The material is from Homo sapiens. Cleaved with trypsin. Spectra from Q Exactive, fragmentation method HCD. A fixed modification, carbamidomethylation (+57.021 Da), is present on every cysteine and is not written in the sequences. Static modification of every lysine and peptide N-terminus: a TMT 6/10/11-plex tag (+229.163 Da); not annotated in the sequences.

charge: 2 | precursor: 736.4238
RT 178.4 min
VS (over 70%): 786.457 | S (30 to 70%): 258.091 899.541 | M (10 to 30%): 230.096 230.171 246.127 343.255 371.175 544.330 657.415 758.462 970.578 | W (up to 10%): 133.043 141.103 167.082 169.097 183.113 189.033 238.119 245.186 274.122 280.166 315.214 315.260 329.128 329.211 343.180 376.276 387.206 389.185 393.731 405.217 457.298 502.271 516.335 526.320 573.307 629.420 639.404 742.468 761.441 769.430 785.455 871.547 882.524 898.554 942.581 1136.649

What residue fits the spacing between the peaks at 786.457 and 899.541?
The two peaks differ by 113.084; this matches leucine or isoleucine (L/I), residue mass 113.084.

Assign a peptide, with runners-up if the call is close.
INSIEIAPCLL
How sure: high
Not ruled out: none found

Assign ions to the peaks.
ion	m/z
imm(C(cam))	133.04
int AP-CO	141.10
int AP	169.10
int PC-CO	230.10
intact tag	230.17
y2	245.19
int CL-CO	246.13
int PC	258.09
int CL	274.12
a1	315.26
int APC	329.13
b1	343.26
int PCL	371.18
y3-H2O	387.21
y3	405.22
b2	457.30
y4	502.27
a3	516.34
b3-H2O	526.32
b3	544.33
y5	573.31
a4	629.42
b4-H2O	639.40
b4	657.42
a5	758.46
b5-NH3	769.43
b5	786.46
a6	871.55
b6	899.54
a7	942.58
b7	970.58